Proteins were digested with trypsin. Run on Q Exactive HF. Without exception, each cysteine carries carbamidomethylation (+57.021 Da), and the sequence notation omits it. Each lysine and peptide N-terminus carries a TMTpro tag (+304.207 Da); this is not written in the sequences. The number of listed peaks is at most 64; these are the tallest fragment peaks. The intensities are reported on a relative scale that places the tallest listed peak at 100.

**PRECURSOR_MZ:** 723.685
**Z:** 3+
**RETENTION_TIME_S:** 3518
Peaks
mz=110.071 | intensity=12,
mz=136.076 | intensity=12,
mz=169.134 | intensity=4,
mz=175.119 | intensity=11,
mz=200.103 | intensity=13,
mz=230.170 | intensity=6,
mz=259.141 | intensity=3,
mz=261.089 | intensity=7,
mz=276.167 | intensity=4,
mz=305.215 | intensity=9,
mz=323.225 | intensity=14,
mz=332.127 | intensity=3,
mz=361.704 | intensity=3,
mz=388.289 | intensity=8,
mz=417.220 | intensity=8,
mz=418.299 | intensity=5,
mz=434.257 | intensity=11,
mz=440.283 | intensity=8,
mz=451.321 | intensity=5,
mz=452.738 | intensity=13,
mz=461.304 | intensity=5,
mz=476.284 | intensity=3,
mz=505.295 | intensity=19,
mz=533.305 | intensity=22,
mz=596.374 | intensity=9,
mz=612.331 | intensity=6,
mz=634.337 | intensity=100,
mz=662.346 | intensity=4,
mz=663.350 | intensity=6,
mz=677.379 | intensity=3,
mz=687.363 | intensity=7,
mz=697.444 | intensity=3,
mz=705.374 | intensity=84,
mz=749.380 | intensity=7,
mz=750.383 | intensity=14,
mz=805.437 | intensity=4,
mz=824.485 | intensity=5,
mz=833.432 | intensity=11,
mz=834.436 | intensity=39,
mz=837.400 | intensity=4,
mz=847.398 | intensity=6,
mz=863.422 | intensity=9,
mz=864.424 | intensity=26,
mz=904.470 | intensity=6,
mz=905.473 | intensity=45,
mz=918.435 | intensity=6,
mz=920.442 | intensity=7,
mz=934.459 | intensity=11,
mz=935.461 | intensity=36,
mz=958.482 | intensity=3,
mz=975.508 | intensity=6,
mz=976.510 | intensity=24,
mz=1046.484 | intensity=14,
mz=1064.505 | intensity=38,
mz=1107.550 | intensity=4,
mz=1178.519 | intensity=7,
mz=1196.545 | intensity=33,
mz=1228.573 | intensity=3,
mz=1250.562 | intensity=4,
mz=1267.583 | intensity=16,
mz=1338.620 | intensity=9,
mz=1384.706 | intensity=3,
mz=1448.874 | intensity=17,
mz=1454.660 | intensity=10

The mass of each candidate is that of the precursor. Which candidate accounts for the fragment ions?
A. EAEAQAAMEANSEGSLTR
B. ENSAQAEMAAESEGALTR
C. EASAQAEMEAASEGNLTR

Answer: A

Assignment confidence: 0.99
Peak annotations:
ion	m/z
y1	175.119
y2-NH3	259.141
y2	276.167
cleaved tag	305.215
AME internal	332.127
b1	434.257
y4	476.284
b2	505.295
y5	533.305
b3	634.337
y6	662.346
a4	677.379
b4-H2O	687.363
b4	705.374
y7	749.380
a5	805.437
b5	833.432
y8	863.422
b6	904.470
y9	934.459
b7-NH3	958.482
b7	975.508
y10-NH3	1046.484